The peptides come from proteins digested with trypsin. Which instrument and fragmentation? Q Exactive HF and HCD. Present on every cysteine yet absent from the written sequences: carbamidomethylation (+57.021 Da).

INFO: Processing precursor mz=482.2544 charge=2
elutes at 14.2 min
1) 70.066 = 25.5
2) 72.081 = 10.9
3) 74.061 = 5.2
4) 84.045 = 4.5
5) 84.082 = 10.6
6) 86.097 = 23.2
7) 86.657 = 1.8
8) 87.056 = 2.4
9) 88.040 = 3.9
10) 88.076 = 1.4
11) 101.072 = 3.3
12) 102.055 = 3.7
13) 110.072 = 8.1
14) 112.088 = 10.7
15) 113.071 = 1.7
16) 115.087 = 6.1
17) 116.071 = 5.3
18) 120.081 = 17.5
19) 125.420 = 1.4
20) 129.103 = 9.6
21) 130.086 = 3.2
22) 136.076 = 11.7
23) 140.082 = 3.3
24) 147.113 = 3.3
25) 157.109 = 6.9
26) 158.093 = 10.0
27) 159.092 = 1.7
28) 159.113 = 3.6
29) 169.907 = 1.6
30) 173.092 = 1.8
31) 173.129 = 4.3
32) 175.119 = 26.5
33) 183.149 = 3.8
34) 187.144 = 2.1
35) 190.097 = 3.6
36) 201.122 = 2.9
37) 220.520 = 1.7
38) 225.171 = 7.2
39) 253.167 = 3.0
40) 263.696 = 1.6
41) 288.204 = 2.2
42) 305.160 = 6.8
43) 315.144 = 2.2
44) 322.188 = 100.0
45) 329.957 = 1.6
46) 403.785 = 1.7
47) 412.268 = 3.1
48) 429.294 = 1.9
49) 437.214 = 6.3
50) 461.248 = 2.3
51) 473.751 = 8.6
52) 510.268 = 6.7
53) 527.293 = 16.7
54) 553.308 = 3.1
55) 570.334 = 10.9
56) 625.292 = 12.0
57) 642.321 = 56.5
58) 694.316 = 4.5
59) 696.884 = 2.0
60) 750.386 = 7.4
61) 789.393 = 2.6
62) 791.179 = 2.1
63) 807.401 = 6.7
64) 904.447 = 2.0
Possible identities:
  RLAADDFR (0.99)
Modifications: none
Calculated monoisotopic mass: 962.4934 Da
Mass error: +0.9 ppm
Share of listed intensity explained: 61%
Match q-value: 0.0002
What each peak is:
175.119 y1+
322.188 y2+
437.214 y3+
694.316 y6+
807.401 y7+
412.268 b4+
527.293 b5+
642.321 b6+
789.393 b7+
157.109 y1-H2O+
158.093 y1-NH3+
305.160 y2-NH3+
253.167 b2-NH3+
510.268 b5-NH3+
625.292 b6-NH3+
86.097 immonium L/I
88.040 immonium D
112.088 immonium R-NH3
120.081 immonium F